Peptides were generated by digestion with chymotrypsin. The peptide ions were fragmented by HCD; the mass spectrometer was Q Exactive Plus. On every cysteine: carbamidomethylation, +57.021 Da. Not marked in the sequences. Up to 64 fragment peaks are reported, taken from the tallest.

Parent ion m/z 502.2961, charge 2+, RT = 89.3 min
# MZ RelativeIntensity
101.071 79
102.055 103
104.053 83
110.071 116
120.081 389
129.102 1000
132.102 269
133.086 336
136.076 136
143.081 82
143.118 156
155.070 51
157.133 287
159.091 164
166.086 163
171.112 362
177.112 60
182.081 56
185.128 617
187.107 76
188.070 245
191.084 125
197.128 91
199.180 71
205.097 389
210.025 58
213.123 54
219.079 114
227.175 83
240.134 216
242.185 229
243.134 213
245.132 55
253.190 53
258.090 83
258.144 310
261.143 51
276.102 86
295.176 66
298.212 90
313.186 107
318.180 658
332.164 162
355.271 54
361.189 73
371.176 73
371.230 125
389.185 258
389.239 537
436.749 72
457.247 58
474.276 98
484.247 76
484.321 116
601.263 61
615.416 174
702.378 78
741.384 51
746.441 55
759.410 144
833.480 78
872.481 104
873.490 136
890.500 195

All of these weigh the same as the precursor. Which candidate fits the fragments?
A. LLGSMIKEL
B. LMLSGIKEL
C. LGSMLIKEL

C, peptide LGSMLIKEL.

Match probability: 99%
Fragment matches: immonium E 102.06 | immonium M 104.05 | y1 132.10 | a2 143.12 | b2 171.11 | b3-H2O 240.13 | y2-H2O 243.13 | internal GSM-H2O 258.09 | b3 258.14 | y2 261.14 | internal GSM 276.10 | internal SML 332.16 | internal LIK 355.27 | a4 361.19 | b4-H2O 371.18 | y3-H2O 371.23 | b4 389.19 | y3 389.24 | b8²⁺ 436.75 | y6 746.44 | y7 833.48 | y8 890.50